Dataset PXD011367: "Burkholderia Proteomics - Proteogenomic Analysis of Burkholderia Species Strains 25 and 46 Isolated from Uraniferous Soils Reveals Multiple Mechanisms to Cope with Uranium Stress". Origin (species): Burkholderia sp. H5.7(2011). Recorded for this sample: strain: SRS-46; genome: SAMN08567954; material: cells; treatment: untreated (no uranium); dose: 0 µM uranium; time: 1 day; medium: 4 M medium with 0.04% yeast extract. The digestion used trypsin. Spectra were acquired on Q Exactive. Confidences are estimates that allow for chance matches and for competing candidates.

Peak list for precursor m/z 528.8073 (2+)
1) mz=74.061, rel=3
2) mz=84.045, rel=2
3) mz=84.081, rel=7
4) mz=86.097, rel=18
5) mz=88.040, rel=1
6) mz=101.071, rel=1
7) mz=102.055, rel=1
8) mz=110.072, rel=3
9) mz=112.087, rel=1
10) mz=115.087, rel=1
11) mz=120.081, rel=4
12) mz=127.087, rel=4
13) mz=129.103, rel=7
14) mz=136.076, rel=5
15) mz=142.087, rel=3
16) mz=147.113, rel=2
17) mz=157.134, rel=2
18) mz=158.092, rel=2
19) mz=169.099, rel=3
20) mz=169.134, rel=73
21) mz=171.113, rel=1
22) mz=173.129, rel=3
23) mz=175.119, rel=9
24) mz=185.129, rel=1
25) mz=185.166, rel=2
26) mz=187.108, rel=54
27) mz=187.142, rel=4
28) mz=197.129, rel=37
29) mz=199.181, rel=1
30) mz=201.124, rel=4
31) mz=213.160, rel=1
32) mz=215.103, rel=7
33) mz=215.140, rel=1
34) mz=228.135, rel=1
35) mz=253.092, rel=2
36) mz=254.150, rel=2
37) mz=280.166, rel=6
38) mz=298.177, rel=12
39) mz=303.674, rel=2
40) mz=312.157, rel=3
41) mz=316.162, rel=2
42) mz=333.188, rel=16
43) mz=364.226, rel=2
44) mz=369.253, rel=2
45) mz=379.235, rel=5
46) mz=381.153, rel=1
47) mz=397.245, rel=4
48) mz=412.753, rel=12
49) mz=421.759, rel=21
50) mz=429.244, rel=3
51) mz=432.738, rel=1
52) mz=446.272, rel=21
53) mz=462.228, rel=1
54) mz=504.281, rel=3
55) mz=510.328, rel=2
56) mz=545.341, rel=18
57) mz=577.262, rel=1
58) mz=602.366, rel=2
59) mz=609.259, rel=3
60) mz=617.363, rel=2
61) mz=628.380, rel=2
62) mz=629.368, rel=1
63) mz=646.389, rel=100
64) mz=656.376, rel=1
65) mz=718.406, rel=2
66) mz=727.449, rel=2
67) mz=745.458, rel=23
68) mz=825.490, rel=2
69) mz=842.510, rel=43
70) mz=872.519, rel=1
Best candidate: DVPVTVLGTR
Reliability: 0.99
Competing matches: none in contention
Modified residues: none
Molecular formula: C46H81N13O15
Monoisotopic mass: 1055.5975 Da
Precursor error: +2.4 ppm
Bond coverage: 7 of 9
Precursor neutral mass: 1055.600 Da
Residues the ladder does not order: D1-V2, G8-T9
Identified fragments: 74.061 imm. T; 86.097 imm. L/I; 88.040 a1; 112.087 imm. R-NH3; 158.092 y1-NH3; 169.134 int. VP-CO; 171.113 int. LG; 173.129 int. VT-CO; 175.119 y1; 185.166 int. VL-CO; 187.108 a2; 197.129 int. VP; 201.124 int. VT; 213.160 int. VL; 215.103 b2; 280.166 int. PVT-H2O; 298.177 int. PVT; 312.157 b3; 316.162 y3-NH3; 333.188 y3; 364.226 y7-H2O^2; 397.245 int. VPVT; 412.753 y8-H2O^2; 421.759 y8^2; 429.244 y4-NH3; 446.272 y4; 510.328 int. PVTVL; 545.341 y5; 628.380 y6-H2O; 629.368 y6-NH3; 646.389 y6; 727.449 y7-H2O; 745.458 y7; 825.490 y8-NH3; 842.510 y8